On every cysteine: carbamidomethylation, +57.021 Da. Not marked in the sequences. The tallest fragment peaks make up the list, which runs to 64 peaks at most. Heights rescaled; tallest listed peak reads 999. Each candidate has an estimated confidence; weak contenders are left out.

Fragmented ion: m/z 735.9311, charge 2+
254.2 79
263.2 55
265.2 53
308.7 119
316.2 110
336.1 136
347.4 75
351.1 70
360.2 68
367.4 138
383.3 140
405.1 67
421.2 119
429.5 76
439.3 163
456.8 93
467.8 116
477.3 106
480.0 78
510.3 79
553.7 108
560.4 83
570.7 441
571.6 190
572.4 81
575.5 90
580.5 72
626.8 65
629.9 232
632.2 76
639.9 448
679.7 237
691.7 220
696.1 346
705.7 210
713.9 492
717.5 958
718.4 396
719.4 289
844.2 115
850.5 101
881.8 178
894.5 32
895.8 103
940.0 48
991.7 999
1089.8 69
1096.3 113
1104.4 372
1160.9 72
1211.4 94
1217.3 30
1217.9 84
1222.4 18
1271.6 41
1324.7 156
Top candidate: [+26.0157]-NLLIFENLIDLK, likely
Observed mass: 1469.848 Da
Fragment ions: 844.2 (y7), 991.7 (y8), 1104.4 (y9), 254.2 (b2), 480.0 (b4), 1096.3 (b9), 1211.4 (b10), 1324.7 (b11)

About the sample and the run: Biological source: Homo sapiens. The sample was digested using trypsin. Expect fragment mass errors of up to 0.5 m/z.